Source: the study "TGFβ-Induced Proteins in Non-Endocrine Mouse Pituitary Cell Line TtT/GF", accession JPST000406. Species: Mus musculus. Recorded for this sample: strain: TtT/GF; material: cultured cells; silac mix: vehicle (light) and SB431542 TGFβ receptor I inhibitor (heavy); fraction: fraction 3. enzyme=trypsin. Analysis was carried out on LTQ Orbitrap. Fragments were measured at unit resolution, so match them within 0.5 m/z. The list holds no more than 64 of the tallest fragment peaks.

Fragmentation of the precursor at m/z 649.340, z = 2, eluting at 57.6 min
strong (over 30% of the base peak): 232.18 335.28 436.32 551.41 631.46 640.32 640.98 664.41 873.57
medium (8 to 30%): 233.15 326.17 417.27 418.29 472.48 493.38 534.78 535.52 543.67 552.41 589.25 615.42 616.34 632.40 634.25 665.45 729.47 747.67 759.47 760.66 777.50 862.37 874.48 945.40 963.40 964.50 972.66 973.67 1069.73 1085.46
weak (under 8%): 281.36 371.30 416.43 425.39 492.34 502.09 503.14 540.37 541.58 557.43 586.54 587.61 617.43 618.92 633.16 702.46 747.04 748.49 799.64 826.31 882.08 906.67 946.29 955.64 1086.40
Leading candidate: EVYELLDTPGR[Label:13C(6)]
P(correct): 0.99
Mods: a heavy SILAC label on R11
Elemental formula: C51[13C]6H90N14O20
Monoisotopic mass: 1296.6657 Da
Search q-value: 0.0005
Organism: Mus musculus
Observed mass: 1296.665 Da
Stretches of unproven order: E1-V2, P9-R11
Assignments: 335.28 -> y3, 418.29 -> y4-H2O, 436.32 -> y4, 493.38 -> a4, 535.52 -> y9++, 551.41 -> y5, 552.41 -> y5 isotope, 616.34 -> b5-H2O, 617.43 -> b5-H2O isotope, 634.25 -> b5, 640.32 -> p-H2O++, 664.41 -> y6, 665.45 -> y6 isotope, 729.47 -> b6-H2O, 747.67 -> b6, 748.49 -> b6 isotope, 759.47 -> y7-H2O, 777.50 -> y7, 862.37 -> b7, 906.67 -> y8, 945.40 -> b8-H2O, 946.29 -> b8-H2O isotope, 963.40 -> b8, 964.50 -> b8 isotope, 1069.73 -> y9